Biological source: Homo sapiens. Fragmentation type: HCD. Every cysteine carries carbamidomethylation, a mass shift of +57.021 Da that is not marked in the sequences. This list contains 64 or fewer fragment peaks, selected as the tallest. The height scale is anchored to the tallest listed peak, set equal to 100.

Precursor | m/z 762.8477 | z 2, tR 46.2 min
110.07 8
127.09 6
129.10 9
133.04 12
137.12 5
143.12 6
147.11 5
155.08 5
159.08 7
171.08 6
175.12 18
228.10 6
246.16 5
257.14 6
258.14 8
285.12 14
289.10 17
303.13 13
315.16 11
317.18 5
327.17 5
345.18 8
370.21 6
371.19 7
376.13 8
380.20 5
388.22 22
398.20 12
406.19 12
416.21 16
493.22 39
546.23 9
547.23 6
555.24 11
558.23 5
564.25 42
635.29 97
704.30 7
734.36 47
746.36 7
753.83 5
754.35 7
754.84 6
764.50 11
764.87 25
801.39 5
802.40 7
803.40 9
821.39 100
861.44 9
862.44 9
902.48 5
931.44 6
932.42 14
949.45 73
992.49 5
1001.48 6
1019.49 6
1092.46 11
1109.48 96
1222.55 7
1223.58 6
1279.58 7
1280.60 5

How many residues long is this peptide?
15 residues in total.

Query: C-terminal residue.
Arginine [R].

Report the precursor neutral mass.
Multiplying (m/z − 1.00728) by 2 gives a neutral mass of 1523.681 Da.

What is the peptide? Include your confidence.
- ASSGLCQSVAASCAR (99%)

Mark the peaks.
- 175.12: y1
- 246.16: y2
- 406.19: y3
- 493.22: y4
- 564.25: y5
- 635.29: y6
- 734.36: y7
- 821.39: y8
- 949.45: y9
- 1109.48: y10
- 555.24: y10^2
- 1222.55: y11
- 1279.58: y12
- 159.08: b2
- 303.13: b4
- 416.21: b5
- 704.30: b7
- 547.23: y5-NH3
- 931.44: y9-H2O
- 932.42: y9-NH3
- 1092.46: y10-NH3
- 228.10: b3-H2O
- 285.12: b4-H2O
- 398.20: b5-H2O
- 558.23: b6-H2O
- 388.22: a5
- 753.83: p-H2O^2
- 258.14: internal-SGL
- 289.10: internal-CQ
- 345.18: internal-SSGL
- 376.13: internal-CQS
- 133.04: immonium C(cam)

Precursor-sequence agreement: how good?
-0.8 ppm, based on a calculated m/z of 762.8483.

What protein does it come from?
Microfibrillar-associated protein 2 (MFAP2, P55001), residues 164 to 178.

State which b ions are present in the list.
b2, b4, b5 and b7.